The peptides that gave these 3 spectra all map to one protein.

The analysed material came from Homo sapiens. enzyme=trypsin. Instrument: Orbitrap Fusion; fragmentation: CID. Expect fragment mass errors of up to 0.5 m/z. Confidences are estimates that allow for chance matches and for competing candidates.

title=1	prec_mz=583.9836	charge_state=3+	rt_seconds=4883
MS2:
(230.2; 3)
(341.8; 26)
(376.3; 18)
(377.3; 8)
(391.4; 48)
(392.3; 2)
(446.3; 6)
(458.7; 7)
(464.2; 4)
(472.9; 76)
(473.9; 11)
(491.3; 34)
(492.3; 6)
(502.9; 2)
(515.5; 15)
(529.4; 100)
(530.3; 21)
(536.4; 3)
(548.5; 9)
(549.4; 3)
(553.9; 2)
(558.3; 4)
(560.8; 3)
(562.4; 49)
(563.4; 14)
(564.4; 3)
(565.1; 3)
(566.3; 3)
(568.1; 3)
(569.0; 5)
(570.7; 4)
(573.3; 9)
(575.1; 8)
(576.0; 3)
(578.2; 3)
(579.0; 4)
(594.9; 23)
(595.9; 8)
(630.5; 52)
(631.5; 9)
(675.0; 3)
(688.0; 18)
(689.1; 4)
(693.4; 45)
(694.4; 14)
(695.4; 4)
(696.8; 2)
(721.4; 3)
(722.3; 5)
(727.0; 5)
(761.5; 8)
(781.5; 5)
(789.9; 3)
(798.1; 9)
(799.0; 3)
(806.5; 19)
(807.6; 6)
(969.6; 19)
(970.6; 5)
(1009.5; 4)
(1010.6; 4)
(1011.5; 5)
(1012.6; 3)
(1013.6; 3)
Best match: [+229.1629]-NSHNVYIMADK[+229.1629]
Conf.: 99%
Assigned peaks: b4 2+ at 341.8, y1 at 376.3, b5 2+ at 391.4, b6 2+ at 472.9, y2 at 491.3, y2 13C at 492.3, b7 2+ at 529.4, y3 at 562.4, y3 13C at 563.4, b8 2+ at 594.9, b9 2+ at 630.5, b10 2+ at 688.0, y4 at 693.4, y4 13C at 694.4, b5 at 781.5, y5 at 806.5, y5 13C at 807.6, y6 at 969.6, y6 13C at 970.6

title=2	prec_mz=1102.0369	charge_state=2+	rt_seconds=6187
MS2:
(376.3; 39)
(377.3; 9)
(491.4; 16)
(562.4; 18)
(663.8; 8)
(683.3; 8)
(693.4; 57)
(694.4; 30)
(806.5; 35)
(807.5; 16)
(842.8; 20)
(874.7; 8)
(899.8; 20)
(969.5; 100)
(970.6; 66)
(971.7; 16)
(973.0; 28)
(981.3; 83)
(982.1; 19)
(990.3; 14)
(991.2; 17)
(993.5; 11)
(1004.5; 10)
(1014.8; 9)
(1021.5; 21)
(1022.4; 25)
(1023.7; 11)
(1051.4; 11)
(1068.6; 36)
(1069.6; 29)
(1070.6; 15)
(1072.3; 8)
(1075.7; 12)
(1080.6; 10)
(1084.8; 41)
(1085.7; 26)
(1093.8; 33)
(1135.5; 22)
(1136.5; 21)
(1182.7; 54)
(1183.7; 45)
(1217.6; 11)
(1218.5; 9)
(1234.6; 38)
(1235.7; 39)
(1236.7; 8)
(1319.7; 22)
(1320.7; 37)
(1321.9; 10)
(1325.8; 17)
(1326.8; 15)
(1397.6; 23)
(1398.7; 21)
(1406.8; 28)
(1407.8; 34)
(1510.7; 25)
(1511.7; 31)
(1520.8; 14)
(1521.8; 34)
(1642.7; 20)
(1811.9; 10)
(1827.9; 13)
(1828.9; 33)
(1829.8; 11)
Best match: LEYNYNSHNVYIMADK[+229.1629]
Conf.: 99%
Assigned peaks: y1 at 376.3, y1 13C at 377.3, y2 at 491.4, y3 at 562.4, b5 at 683.3, y4 at 693.4, y4 13C at 694.4, y5 at 806.5, y5 13C at 807.5, y13 2+ at 899.8, y6 at 969.5, y6 13C at 970.6, y14 2+ at 981.3, a8 at 993.5, b8-NH3 at 1004.5, b8 at 1021.5, y7 at 1068.6, y7 13C at 1069.6, b9 at 1135.5, y8 at 1182.7, y8 13C at 1183.7, b10-NH3 at 1217.6, b10-NH3 13C at 1218.5, b10 at 1234.6, y9 at 1319.7, b11 at 1397.6, b11 13C at 1398.7, y10 at 1406.8, b12 at 1510.7, y11 at 1520.8, b15 at 1827.9

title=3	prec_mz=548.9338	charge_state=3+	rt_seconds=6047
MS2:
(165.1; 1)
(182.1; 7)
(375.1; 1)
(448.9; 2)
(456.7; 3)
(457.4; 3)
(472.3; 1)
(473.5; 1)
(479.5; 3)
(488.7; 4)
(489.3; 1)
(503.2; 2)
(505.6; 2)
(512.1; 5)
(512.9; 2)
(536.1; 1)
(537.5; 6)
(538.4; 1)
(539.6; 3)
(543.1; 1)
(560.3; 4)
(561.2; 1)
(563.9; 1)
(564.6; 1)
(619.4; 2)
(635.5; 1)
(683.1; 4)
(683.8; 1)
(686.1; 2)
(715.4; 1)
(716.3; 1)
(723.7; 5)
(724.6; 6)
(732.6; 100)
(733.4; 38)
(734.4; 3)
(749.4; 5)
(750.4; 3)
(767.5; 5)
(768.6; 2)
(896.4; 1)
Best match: [+229.1629]-LEYNYNSHNVY
Conf.: 99%
Assigned peaks: y1 at 182.1, y7 2+ at 448.9, b5 2+ at 456.7, b9 2+ at 683.1, b10 2+ at 732.6, b4 at 749.4, b4 13C at 750.4

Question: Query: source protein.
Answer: Green fluorescent protein (GFP, P42212, Aequorea victoria).

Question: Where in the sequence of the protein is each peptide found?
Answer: LEYNYNSHNVY (141-151), LEYNYNSHNVYIMADK (141-156), NSHNVYIMADK (146-156).

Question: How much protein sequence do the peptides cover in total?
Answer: Out of 238 residues, 16; that is 7%.